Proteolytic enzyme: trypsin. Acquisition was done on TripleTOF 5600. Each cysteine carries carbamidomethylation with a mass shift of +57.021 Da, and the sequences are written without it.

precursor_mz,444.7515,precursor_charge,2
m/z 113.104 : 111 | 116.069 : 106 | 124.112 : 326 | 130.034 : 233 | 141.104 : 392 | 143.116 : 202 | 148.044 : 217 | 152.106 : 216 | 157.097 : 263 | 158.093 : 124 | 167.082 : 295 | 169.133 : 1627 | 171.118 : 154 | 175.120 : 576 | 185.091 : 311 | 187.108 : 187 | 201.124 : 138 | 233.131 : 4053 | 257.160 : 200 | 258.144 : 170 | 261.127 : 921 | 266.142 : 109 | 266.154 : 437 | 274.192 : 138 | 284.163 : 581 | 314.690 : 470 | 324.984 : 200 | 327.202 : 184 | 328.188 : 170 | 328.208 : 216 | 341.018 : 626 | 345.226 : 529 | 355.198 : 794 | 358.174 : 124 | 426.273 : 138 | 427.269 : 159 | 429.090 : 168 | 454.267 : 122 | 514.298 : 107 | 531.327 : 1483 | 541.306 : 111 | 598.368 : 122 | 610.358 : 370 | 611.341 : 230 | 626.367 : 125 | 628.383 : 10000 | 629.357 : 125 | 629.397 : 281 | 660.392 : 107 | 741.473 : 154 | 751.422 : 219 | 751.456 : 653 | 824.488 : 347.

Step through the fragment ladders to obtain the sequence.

The precursor at m/z 444.7515 with charge 2+ has a neutral mass of 887.488 Da.

The y ladder begins at 19.018 (water plus a proton) and is read from the C-terminus:
y1 175.120: +156.102 = R
y2 274.192: +99.072 = V
y3 345.226: +71.034 = A
y5 531.327: +186.101 = perhaps S + V (order unknown)
y6 628.383: +97.056 = P
y7 741.473: +113.090 = L/I
Intact peptide (MH+) less the final y ion: 147.02 = M(+15.99)

With a proton (1.007) as the starting point, the b ladder from the N-terminus reads:
b2 261.127: +260.120 = perhaps L/I + M(+15.99), or P + Y (order unknown)
b3 358.174: +97.047 = P

So far the sequence reads M(ox)LP{186.101}AVR, with masses in place of the unread parts. I and L are not distinguished.

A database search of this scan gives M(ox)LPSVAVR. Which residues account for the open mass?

The gap of 186.101 is SV, calculated 186.100.
The peptide's calculated mass is 887.490 Da.

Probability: 99%
Marked peaks: 157.097: internal PS-CO, 158.093: y1-NH3, 167.082: internal PS-H2O, 175.120: y1, 185.091: internal PS, 187.108: internal SV, 233.131: a2, 257.160: y2-NH3, 258.144: internal SVA, 261.127: b2, 266.154: internal PSV-H2O, 274.192: y2, 284.163: internal PSV, 314.690: y6²⁺, 345.226: y3, 355.198: internal PSVA, 358.174: b3, 427.269: y4-NH3, 454.267: internal PSVAV, 514.298: y5-NH3, 531.327: y5, 610.358: y6-H2O, 611.341: y6-NH3, 628.383: y6, 629.397: y6+i, 741.473: y7